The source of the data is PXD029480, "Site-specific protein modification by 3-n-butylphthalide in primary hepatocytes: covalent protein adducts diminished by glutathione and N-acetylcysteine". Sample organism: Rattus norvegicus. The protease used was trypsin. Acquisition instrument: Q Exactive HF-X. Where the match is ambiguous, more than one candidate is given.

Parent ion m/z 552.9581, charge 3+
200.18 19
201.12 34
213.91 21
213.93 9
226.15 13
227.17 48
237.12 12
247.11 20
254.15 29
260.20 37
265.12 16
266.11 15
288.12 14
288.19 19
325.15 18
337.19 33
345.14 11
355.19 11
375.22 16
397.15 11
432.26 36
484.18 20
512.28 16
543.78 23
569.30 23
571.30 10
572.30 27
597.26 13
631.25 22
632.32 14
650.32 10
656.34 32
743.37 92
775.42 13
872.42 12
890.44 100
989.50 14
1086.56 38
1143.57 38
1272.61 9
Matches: {"IISAEGPVFSSGHDLK": "firm"}
Mods: none | Molecular formula: C74H117N19O24 | Calculated mass: 1655.8519 Da | Share of listed intensity explained: 56% | From protein: Enoyl-CoA hydratase domain-containing protein 3, mitochondrial (Echdc3, Q3MIE0) | Location: 95-110
Peaks accounted for: y2 (260.20), y3 (375.22), y4 (512.28), y5 (569.30), y6 (656.34), y7 (743.37), y8 (890.44), y9 (989.50), y10 (1086.56), y10(2+) (543.78), y11 (1143.57), y11(2+) (572.30), y12 (1272.61), b6 (571.30), y8-H2O (872.42), internal GPV (254.15), internal SAE (288.12), internal SAEG (345.14)